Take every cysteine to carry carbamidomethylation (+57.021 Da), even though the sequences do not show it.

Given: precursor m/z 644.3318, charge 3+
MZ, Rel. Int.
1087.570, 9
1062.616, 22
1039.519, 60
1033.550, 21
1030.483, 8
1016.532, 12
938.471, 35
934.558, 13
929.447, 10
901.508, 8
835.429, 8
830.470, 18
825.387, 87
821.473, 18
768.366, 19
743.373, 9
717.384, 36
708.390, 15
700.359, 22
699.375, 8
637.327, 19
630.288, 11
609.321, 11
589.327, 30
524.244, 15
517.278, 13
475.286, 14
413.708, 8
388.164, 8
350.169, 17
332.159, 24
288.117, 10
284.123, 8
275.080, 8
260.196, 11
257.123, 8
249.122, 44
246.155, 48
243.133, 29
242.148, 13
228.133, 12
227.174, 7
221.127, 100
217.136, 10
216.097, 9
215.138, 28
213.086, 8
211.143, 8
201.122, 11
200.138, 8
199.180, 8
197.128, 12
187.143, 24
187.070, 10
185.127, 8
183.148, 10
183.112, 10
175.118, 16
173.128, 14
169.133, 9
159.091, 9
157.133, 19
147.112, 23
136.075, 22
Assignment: LELCNLTADALQNSQLK [0.99]
Molecular formula: C81H139N23O29S
Calculated mass: 1929.9830 Da
Mass error: -4.9 ppm
Bonds covered: 12 of 16
Observed mass: 1929.974 Da
Order not fixed by the main ion series: L1-E2, L3-N5, S14-Q15
Peak identities:
- 147.11: y1
- 260.20: y2
- 475.29: y4
- 589.33: y5
- 717.38: y6
- 830.47: y7
- 901.51: y8
- 1016.53: y9
- 1087.57: y10
- 243.13: b2
- 630.29: b5
- 743.37: b6
- 1030.48: b9
- 699.38: y6-H2O
- 700.36: y6-NH3
- 215.14: a2
- 288.12: internal-TAD
- 388.16: internal-LCN

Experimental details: The specimen is from Sparus aurata. Digested with trypsin. Note that the instrument was Q Exactive.